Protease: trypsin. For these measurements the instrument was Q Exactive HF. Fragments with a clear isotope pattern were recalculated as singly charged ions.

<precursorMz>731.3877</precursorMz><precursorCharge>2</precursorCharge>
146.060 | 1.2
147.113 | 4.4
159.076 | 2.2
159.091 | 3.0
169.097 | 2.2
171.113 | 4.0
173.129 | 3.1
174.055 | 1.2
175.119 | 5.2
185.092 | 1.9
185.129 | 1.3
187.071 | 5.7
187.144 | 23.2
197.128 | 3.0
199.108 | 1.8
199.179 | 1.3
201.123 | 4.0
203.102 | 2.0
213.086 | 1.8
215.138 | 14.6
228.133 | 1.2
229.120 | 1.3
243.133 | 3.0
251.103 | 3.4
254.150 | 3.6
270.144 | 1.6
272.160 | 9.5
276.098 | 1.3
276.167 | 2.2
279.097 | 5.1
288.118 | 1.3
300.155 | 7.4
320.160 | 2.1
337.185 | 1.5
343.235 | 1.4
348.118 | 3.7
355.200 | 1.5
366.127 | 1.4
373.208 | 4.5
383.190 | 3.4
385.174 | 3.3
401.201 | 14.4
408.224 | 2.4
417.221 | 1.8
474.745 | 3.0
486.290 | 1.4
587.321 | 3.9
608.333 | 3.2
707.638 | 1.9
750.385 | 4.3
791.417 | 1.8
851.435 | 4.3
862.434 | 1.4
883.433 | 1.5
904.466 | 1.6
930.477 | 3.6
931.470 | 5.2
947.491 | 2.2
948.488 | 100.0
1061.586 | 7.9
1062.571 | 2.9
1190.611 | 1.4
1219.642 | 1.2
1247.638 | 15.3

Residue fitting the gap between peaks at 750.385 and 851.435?
Gap: 101.050 | Match: threonine (T) | Residue mass: 101.048

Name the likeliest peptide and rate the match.
TLGEIPTYGLAGNR
How sure: almost certain

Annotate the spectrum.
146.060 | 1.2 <n/a>
147.113 | 4.4 <n/a>
159.076 | 2.2 <internal-GE-CO>
159.091 | 3.0 <n/a>
169.097 | 2.2 <n/a>
171.113 | 4.0 <internal-LG>
173.129 | 3.1 <n/a>
174.055 | 1.2 <n/a>
175.119 | 5.2 <y1>
185.092 | 1.9 <n/a>
185.129 | 1.3 <internal-LA>
187.071 | 5.7 <internal-GE>
187.144 | 23.2 <a2>
197.128 | 3.0 <b2-H2O>
199.108 | 1.8 <internal-PT>
199.179 | 1.3 <n/a>
201.123 | 4.0 <n/a>
203.102 | 2.0 <n/a>
213.086 | 1.8 <n/a>
215.138 | 14.6 <b2>
228.133 | 1.2 <n/a>
229.120 | 1.3 <n/a>
243.133 | 3.0 <internal-EI>
251.103 | 3.4 <n/a>
254.150 | 3.6 <b3-H2O>
270.144 | 1.6 <n/a>
272.160 | 9.5 <b3>
276.098 | 1.3 <n/a>
276.167 | 2.2 <n/a>
279.097 | 5.1 <n/a>
288.118 | 1.3 <n/a>
300.155 | 7.4 <internal-LGE>
320.160 | 2.1 <n/a>
337.185 | 1.5 <n/a>
343.235 | 1.4 <n/a>
348.118 | 3.7 <n/a>
355.200 | 1.5 <n/a>
366.127 | 1.4 <n/a>
373.208 | 4.5 <a4>
383.190 | 3.4 <b4-H2O>
385.174 | 3.3 <n/a>
401.201 | 14.4 <b4>
408.224 | 2.4 <n/a>
417.221 | 1.8 <y4>
474.745 | 3.0 <y9 2+>
486.290 | 1.4 <n/a>
587.321 | 3.9 <y6>
608.333 | 3.2 <n/a>
707.638 | 1.9 <n/a>
750.385 | 4.3 <y7>
791.417 | 1.8 <n/a>
851.435 | 4.3 <y8>
862.434 | 1.4 <n/a>
883.433 | 1.5 <n/a>
904.466 | 1.6 <n/a>
930.477 | 3.6 <y9-H2O>
931.470 | 5.2 <y9-NH3>
947.491 | 2.2 <n/a>
948.488 | 100.0 <y9>
1061.586 | 7.9 <n/a>
1062.571 | 2.9 <n/a>
1190.611 | 1.4 <y11>
1219.642 | 1.2 <n/a>
1247.638 | 15.3 <y12>